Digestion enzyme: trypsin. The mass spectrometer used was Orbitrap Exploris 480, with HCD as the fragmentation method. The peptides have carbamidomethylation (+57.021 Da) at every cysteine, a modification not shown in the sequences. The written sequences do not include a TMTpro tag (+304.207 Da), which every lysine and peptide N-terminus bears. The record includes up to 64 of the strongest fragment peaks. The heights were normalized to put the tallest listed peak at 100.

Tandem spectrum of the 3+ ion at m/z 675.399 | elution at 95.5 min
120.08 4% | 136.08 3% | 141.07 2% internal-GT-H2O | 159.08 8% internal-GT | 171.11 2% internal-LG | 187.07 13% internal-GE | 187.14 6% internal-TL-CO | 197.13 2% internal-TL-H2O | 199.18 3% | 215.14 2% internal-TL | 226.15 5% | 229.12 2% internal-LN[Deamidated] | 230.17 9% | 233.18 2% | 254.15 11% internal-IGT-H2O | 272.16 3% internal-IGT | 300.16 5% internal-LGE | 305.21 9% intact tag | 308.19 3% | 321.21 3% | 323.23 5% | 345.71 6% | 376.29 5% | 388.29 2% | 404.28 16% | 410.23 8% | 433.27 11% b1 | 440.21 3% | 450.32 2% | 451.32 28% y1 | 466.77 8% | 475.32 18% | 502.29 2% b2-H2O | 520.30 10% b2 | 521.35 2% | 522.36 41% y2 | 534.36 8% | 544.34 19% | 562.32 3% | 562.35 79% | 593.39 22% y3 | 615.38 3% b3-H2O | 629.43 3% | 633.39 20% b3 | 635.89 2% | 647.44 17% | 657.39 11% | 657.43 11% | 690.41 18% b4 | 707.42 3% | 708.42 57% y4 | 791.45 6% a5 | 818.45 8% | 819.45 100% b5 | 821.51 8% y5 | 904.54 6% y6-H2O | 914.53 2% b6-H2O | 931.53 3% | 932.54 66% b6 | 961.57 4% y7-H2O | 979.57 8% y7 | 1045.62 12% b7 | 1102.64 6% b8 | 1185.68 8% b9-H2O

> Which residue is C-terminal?
K, that is, lysine.

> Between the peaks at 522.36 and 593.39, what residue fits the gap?
Difference 71.03, in line with alanine (A) (residue mass 71.04).

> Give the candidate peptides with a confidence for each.
QSLGELIGTLN[Deamidated]AAK (very strong)

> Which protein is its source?
Triosephosphate isomerase (TPI1, P60174), residues 20 to 33.

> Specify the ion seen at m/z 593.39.
The ion observed at m/z 593.39 is y3. It represents the last 3 residues (AAK), charge 1+.

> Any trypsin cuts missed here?
No site was missed.

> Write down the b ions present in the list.
b1, b2, b3, b4, b5, b6, b7 and b8.